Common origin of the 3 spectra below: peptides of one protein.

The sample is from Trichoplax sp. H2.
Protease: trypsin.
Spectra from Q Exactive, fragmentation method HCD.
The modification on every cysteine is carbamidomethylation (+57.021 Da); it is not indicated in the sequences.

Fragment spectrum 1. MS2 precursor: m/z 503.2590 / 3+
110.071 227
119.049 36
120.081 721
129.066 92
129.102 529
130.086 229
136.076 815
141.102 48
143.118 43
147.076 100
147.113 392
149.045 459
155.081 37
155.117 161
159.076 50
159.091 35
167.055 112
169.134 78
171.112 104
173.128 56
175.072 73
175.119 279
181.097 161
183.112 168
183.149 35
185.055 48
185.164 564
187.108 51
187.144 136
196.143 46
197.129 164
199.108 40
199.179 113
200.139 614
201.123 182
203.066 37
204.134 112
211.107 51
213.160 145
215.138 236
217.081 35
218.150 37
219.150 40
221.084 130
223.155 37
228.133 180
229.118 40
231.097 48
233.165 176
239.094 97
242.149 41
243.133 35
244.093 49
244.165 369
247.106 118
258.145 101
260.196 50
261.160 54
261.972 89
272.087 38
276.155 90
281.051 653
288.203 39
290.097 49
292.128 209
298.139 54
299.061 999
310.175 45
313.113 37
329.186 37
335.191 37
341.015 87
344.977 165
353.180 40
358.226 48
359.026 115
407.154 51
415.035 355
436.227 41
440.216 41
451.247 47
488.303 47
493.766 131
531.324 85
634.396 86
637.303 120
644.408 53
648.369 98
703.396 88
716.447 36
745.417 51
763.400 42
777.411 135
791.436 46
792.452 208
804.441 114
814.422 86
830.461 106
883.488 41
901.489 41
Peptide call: YQDSIPTSQLVEK [confident]
Ion assignments: 136.076 -> immonium Y | 129.102 -> y1-18 | 147.113 -> y1 | 130.086 -> y1-17 | 292.128 -> b2 | 804.441 -> y7 | 258.145 -> y2-18 | 276.155 -> y2 | 703.396 -> y6 | 407.154 -> b3 | 488.303 -> y4 | 451.247 -> y8(2+) | 901.489 -> y8 | 883.488 -> y8-18

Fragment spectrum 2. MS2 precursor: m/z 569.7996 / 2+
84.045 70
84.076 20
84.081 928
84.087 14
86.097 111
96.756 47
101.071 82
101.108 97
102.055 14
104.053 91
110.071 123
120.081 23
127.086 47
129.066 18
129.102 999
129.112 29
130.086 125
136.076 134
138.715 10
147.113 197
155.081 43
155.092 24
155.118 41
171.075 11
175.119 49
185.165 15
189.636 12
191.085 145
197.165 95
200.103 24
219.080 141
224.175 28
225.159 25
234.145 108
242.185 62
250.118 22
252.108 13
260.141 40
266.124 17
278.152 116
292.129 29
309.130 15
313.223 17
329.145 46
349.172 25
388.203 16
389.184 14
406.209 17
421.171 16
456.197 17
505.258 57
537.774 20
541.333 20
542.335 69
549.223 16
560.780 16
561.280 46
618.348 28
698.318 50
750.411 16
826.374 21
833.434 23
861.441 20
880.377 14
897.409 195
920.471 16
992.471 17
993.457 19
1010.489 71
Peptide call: KLAQEYQMK [confident]
Ion assignments: 129.102 -> y1-18 | 84.081 -> immonium K-17 | 147.113 -> y1 | 897.409 -> y7 | 136.076 -> immonium Y | 130.086 -> y1-17 | 278.152 -> y2 | 86.097 -> immonium L/I | 101.108 -> a1 | 104.053 -> immonium M | 101.071 -> immonium Q | 1010.489 -> y8 | 84.045 -> immonium E-18 | 242.185 -> b2 | 698.318 -> y5 | 329.145 -> int. AQE | 561.280 -> prec-17(2+) | 260.141 -> y2-18 | 224.175 -> b2-18 | 225.159 -> b2-17 | 826.374 -> y6 | 861.441 -> b7 | 993.457 -> y8-17 | 313.223 -> b3 | 992.471 -> b8 | 406.209 -> y3 | 421.171 -> int. QEY | 102.055 -> immonium E | 880.377 -> y7-17 | 389.184 -> y3-17
Further peaks fit a co-eluting peptide: M[Oxidation]ASSQLGVDSK (2+), giving 219.080 -> b2 | 234.145 -> y2 | 349.172 -> y3 | 505.258 -> y5 | 618.348 -> y6 | 833.434 -> y8

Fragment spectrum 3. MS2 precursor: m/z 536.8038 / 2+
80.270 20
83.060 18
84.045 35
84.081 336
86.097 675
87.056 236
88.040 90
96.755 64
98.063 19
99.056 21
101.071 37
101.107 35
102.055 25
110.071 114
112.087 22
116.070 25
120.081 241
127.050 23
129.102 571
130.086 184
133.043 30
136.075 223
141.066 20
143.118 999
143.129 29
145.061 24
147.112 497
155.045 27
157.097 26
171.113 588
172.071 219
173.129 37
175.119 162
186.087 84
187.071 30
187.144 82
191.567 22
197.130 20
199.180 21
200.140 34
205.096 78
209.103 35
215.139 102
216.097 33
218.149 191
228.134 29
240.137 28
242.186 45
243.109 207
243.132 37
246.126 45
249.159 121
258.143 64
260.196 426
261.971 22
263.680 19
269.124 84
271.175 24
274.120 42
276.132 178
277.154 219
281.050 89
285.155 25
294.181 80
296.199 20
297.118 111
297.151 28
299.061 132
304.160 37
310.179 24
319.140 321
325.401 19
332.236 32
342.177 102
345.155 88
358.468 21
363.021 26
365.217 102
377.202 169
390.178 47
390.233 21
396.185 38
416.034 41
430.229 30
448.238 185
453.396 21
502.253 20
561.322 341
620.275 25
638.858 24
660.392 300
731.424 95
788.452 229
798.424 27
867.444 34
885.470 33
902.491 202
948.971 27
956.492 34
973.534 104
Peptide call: VANGAVLATEK [confident]
Ion assignments: 143.118 -> a2 | 86.097 -> immonium L/I | 171.113 -> b2 | 129.102 -> y1-18 | 147.112 -> y1 | 561.322 -> y5 | 84.081 -> immonium K-17 | 660.392 -> y6 | 87.056 -> immonium N | 788.452 -> y8 | 172.071 -> int. NG | 243.109 -> int. ANG | 902.491 -> y9 | 448.238 -> y4 | 130.086 -> y1-17 | 377.202 -> y3 | 973.534 -> y10 | 342.177 -> b4 | 731.424 -> y7 | 186.087 -> int. AN | 258.143 -> y2-18 | 396.185 -> b5-17 | 101.107 -> immonium K | 84.045 -> immonium E-18 | 885.470 -> y9-17 | 430.229 -> y4-18 | 228.134 -> int. GAV | 285.155 -> b3 | 102.055 -> immonium E

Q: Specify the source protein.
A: Proteasome subunit alpha type (TRIADDRAFT_38289, B3S8J6, Trichoplax adhaerens).

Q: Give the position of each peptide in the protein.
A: VANGAVLATEK (39-49), KLAQEYQMK (91-99), YQDSIPTSQLVEK (100-112).

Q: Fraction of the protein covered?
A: 33 out of 232 residues (14%).